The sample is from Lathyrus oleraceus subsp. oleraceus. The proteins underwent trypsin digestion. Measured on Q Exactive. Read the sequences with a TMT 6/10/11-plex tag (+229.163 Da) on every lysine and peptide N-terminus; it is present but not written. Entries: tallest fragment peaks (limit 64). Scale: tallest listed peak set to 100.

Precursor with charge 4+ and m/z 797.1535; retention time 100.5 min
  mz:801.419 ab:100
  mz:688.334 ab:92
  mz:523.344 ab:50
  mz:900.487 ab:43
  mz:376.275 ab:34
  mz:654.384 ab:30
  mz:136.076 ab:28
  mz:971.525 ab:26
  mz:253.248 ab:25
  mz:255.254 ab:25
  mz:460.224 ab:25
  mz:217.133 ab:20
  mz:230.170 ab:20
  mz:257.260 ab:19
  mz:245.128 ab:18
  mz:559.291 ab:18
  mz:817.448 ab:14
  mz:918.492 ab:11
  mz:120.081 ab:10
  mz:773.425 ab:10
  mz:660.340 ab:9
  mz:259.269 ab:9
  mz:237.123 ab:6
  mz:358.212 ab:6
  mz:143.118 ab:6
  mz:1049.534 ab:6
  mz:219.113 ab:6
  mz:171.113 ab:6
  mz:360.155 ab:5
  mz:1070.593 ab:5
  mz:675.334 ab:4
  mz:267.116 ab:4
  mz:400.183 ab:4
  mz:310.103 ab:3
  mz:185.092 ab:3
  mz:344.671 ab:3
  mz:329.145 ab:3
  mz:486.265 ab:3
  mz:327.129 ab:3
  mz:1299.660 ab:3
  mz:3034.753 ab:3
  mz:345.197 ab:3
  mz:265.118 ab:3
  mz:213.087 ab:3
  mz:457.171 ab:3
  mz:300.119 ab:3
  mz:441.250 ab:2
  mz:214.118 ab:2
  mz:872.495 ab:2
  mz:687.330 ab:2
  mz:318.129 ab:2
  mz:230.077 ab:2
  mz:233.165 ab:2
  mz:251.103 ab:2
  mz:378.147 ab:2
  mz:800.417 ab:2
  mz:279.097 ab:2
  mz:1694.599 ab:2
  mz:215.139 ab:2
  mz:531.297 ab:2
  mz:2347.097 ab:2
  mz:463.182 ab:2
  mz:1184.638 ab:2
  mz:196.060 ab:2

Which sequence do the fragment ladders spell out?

Precursor (4+) at m/z 797.1535: neutral mass 3184.585 Da.

Take water plus a proton (19.018) as the start and read the y series from the C-terminus:
y1 376.275: +357.257 = K(+229.16)
y2 523.344: +147.069 = F
y3 654.384: +131.040 = M
y4 817.448: +163.064 = Y
y5 918.492: +101.044 = T
y6 1049.534: +131.042 = M
Last y ion to whole peptide (MH+): 2136.06 = a gap that this step does not resolve

The b series is read from the N-terminus and starts from a proton (1.007):
b1 345.197: +344.190 = D with the terminal +229.16
b2 460.224: +115.027 = D
b3 559.291: +99.067 = V
b4 688.334: +129.043 = E
b5 801.419: +113.085 = L/I
b6 900.487: +99.068 = V
b7 971.525: +71.038 = A
b8 1070.593: +99.068 = V
b9 1184.638: +114.045 = N
b10 1299.660: +115.022 = D

Between the cleavages of b 1299.660 and y 1049.534, by the precursor mass: 837.41 = a gap that this step does not resolve

Putting the steps together: DDVELVAVND<837.41>MTYMFK. This is not a full sequence. Each L may be isoleucine.

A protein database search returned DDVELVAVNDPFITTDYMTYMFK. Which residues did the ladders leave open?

Gap 837.41 -> PFITTDY (837.391)
Peptide mass: 3184.575 Da (calculated).

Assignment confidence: confident, 99%
Ions assigned: imm(F) at 120.081; imm(Y) at 136.076; int. VA-CO at 143.118; int. VA at 171.113; int. DP-CO at 185.092; int. DP at 213.087; int. VN at 214.118; int. IT at 215.139; int. PF-CO at 217.133; int. ND at 230.077; tag ion at 230.170; int. TY-CO at 237.123; int. PF at 245.128; int. DY-CO at 251.103; int. TY at 265.118; int. DY at 279.097; int. TTD-H2O at 300.119; int. TTD at 318.129; int. NDP at 327.129; int. VND at 329.145; b1 at 345.197; int. PFI at 358.212; int. DPF at 360.155; y1 at 376.275; int. AVND at 400.183; b2 at 460.224; y2 at 523.344; a3 at 531.297; b3 at 559.291; y3 at 654.384; a4 at 660.340; int. PFITTD at 675.334; b4 at 688.334; a5 at 773.425; y4-NH3 at 800.417; b5 at 801.419; y4 at 817.448; a6 at 872.495; b6 at 900.487; y5 at 918.492; b7 at 971.525; y6 at 1049.534; b8 at 1070.593; b9 at 1184.638; b10 at 1299.660